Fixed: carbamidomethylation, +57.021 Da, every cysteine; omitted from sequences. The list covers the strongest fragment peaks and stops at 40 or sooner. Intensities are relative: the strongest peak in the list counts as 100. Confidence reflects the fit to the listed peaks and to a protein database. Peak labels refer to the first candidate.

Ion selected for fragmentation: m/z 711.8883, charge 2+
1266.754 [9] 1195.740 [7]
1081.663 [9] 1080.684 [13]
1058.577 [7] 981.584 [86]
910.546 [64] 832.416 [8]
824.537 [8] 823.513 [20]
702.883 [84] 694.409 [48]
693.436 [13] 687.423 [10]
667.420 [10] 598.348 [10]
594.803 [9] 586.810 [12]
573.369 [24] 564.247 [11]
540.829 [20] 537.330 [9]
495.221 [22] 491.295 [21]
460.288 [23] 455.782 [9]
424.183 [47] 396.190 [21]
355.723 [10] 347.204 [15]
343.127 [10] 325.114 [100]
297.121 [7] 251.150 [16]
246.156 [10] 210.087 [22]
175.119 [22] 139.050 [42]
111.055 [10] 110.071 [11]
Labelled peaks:
y1 +R 175.119
y2 +A 246.156
y3 +T 347.204
y4 +L 460.288
y5 +L 573.369
y7 +IH 823.513
y8 +S 910.546
y8²⁺ 455.782
y9 +A 981.584
y9²⁺ 491.295
y10²⁺ +V 540.829
y11²⁺ +D 598.348
b4 343.127
b2-H2O 139.050
b3-H2O 210.087
b4-H2O 325.114
b5-H2O 424.183
b6-H2O 495.221
precursor-H2O²⁺ 702.883
int. IH 251.150
immonium H 110.071
Proposed peptide: [Acetyl]-GGADVASIHLLTAR
Confidence in the match: 0.99
Elemental formula: C61H103N19O20; Bond coverage: 10 of 13; Taxon: Homo sapiens; Observed mass: 1421.762 Da; Stretches of unproven order: G1-A3, I8-H9

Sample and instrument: The sample was prepared from Homo sapiens. Protease for the digest: trypsin. The data were collected using HCD fragmentation.